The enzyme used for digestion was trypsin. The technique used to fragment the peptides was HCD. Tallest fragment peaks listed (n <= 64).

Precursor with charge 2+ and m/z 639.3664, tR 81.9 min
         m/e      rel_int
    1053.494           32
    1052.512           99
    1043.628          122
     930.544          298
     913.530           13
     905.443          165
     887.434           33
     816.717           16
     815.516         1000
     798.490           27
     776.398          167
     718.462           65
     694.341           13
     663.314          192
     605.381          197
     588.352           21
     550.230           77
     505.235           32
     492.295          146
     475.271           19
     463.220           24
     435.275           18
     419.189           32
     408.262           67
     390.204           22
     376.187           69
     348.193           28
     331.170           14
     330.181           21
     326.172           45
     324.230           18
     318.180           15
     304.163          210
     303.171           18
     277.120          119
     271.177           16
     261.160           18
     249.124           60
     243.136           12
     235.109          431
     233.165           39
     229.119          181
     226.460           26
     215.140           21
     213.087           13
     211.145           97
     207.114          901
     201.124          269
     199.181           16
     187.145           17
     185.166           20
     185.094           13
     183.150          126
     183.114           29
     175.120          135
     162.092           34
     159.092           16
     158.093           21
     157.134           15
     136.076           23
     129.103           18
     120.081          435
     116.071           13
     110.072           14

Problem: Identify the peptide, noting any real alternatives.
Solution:
1. SFIDPIIGFLR, 99%

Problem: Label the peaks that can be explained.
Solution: 175.120 -> y1 | 435.275 -> y3 | 492.295 -> y4 | 605.381 -> y5 | 718.462 -> y6 | 815.516 -> y7 | 408.262 -> y7^2 | 930.544 -> y8 | 1043.628 -> y9 | 235.109 -> b2 | 348.193 -> b3 | 463.220 -> b4 | 158.093 -> y1-NH3 | 271.177 -> y2-NH3 | 475.271 -> y4-NH3 | 588.352 -> y5-NH3 | 798.490 -> y7-NH3 | 330.181 -> b3-H2O | 207.114 -> a2 | 183.150 -> internal PI-CO | 185.094 -> internal DP-CO | 201.124 -> internal ID-CO | 211.145 -> internal PI | 213.087 -> internal DP | 229.119 -> internal ID | 233.165 -> internal FI-CO | 261.160 -> internal FI | 318.180 -> internal IGF | 324.230 -> internal PII | 326.172 -> internal IDP | 376.187 -> internal FID | 120.081 -> imm(F)

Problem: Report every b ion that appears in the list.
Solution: b2, b3 and b4.

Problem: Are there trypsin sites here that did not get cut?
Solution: Missed cleavages: none.